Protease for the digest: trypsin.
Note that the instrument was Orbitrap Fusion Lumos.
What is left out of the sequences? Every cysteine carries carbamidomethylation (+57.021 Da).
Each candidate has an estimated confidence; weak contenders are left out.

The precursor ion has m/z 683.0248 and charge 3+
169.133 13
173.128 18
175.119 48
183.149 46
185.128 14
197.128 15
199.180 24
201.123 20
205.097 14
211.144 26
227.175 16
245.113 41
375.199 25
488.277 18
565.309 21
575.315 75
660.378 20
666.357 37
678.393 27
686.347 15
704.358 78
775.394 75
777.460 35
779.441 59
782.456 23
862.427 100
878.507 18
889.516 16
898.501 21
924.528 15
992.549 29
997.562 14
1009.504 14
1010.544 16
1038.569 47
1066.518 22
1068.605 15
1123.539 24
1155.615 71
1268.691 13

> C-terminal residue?
R (arginine).

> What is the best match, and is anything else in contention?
{"IGAVHSIVFGGFSAESLAER": 0.99}

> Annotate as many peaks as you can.
862.43,y8
704.36,y6
775.39,y7
575.32,y5
175.12,y1
1038.57,b11
777.46,b8
678.39,b7
375.20,y3
1123.54,y11
1066.52,y10
565.31,b6
660.38,b7-H2O
201.12,internal-SI
488.28,y4
173.13,internal-SI-CO
686.35,y6-H2O
924.53,b9
1009.50,y9
185.13,internal-LA
205.10,internal-FG